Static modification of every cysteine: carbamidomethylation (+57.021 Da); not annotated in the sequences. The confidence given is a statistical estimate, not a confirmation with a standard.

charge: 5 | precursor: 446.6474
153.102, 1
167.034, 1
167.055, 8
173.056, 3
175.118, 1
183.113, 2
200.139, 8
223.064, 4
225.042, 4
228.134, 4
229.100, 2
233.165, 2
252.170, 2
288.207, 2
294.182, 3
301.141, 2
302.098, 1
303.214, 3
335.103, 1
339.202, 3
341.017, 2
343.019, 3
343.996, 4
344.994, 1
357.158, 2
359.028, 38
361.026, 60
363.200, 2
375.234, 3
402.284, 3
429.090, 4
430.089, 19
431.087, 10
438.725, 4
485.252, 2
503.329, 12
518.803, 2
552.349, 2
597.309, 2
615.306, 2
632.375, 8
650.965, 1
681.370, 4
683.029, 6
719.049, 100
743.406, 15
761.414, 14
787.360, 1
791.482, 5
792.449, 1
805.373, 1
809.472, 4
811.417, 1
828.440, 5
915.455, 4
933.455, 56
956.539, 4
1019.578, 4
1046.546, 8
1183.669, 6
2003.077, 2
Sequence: NLKPVKPMQFLGDEETVRK, 0.99
Mods: none
Molecular formula: C99H165N27O29S
Precursor mass error: +0.8 ppm
Share of listed intensity explained: 34%
Bonds covered: 11 of 18
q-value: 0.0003
Stretches of unproven order: N1-L2, K3-V5, K6-Q9, R18-K19
Peak labels:
| m/z | ion |
|---|---|
| 200.139 | a2 |
| 228.134 | b2 |
| 252.170 | y4++ |
| 302.098 | int. GDE |
| 303.214 | y2 |
| 339.202 | b3-NH3 |
| 357.158 | int. PMQ |
| 402.284 | y3 |
| 438.725 | y7++ |
| 485.252 | int. KPMQ |
| 503.329 | y4 |
| 518.803 | b9++ |
| 552.349 | b5 |
| 597.309 | y10++ |
| 632.375 | y5 |
| 743.406 | y6-H2O |
| 761.414 | y6 |
| 915.455 | y8-H2O |
| 933.455 | y8 |
| 1019.578 | b9-NH3 |
| 1046.546 | y9 |
| 1183.669 | b10 |

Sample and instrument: This sample is of Carassius carassius origin. Conditions of this sample: material: brain; extract: phosphopeptides (TiO2 enrichment). The sample was digested using trypsin. The instrument used was Q Exactive.